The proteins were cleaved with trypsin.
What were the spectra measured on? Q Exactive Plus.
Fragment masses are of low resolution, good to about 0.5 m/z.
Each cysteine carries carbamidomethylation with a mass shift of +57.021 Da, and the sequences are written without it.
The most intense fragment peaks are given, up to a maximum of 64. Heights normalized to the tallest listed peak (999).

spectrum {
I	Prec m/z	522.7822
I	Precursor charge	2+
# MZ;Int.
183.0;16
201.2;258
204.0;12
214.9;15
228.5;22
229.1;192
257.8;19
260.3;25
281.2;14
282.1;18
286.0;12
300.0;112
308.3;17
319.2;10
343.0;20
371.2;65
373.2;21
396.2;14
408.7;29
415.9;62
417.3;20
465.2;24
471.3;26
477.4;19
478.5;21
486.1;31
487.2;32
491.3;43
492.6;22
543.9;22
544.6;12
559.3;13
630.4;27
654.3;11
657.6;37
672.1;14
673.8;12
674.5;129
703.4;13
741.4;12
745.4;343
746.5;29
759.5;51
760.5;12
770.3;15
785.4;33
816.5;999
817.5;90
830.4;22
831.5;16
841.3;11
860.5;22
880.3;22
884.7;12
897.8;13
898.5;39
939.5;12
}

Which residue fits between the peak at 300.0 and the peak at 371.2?
Taking the difference yields 71.2, in agreement with alanine (A), residue mass 71.0.

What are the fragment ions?
260.3: y2 +LK; 674.5: y6; 745.4: y7 +A; 816.5: y8 +A; 408.7: y8(2+); 229.1: b2 +DI; 300.0: b3 +A; 371.2: b4 +A; 486.1: b5 +D; 785.4: b8 +DAL; 898.5: b9 +L; 201.2: a2; 746.5: y7 M+1; 817.5: y8 M+1

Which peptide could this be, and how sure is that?
DIAADDALLK (99%)